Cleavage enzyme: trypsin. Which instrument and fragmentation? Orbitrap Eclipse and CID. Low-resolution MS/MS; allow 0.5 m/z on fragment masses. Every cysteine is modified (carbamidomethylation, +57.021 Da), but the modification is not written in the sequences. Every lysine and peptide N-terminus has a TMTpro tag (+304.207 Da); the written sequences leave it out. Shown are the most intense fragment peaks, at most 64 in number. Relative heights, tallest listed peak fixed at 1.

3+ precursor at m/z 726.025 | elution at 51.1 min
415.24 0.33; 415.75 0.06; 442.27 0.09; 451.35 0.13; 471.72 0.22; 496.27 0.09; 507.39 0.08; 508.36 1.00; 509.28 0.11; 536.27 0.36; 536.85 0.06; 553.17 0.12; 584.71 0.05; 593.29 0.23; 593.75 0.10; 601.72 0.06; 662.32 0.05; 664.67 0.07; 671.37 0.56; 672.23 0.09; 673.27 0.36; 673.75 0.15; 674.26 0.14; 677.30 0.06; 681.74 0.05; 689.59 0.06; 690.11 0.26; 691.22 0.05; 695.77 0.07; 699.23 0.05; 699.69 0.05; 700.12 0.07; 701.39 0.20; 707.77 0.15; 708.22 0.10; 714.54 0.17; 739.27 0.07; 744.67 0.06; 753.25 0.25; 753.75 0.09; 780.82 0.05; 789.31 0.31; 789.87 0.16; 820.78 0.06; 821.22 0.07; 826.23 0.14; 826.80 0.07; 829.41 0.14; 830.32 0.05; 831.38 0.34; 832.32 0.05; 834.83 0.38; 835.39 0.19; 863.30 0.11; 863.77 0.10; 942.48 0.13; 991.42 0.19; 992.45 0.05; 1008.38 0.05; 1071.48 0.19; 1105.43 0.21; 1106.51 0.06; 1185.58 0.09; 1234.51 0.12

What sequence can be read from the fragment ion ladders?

A precursor at m/z 726.025 with charge 3+ means a neutral mass of 2175.053 Da.

y ladder, starting at 19.018 for water plus a proton, read from the C-terminus:
y1 451.35: +432.33 = K(+304.21)
y2 508.36: +57.01 = G
y3 671.37: +163.01 = Y
y4 831.38: +160.01 = C(+57.02)
y5 991.42: +160.04 = C(+57.02)
y6 1105.43: +114.01 = N
y7 1234.51: +129.08 = E
Last y ion to whole peptide (MH+): 941.55 = a gap, not read here

In the b series, reading runs from the N-terminus and begins at a proton (1.007):
b1 442.27: +441.26 = H with the terminal +304.21
b3 701.39: +259.12 = a gap, perhaps C(+57.02) + V, or M + Q
b4 829.41: +128.02 = Q
b5 942.48: +113.07 = L/I
b6 1071.48: +129.00 = E
b7 1185.58: +114.10 = N

Putting the steps together: H(259.12 Da)QLENCCYGK. This is not a full sequence. Read L as L or I.

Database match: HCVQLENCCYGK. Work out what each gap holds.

C[Carbamidomethyl]V weighs 259.099, for the gap of 259.12.
Whole peptide: calculated 2175.052 Da, measured 2175.053.

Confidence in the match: very strong, 99%
Matched peaks: 508.36 y2, 671.37 y3, 834.83 b10²⁺, 536.27 b6²⁺, 831.38 y4, 415.24 b4²⁺, 753.25 b9²⁺, 593.29 b7²⁺, 471.72 b5²⁺, 1105.43 y6, 701.39 b3, 991.42 y5, 1071.48 b6, 673.75 b8²⁺, 829.41 b4, 451.35 y1, 942.48 b5, 553.17 y6²⁺, 1234.51 y7, 509.28 y2 13C, 863.30 b11²⁺, 1185.58 b7, 672.23 y3 13C, 496.27 y5²⁺, 442.27 b1, 1106.51 y6 13C, 992.45 y5 13C, 830.32 b4 13C, 832.32 y4 13C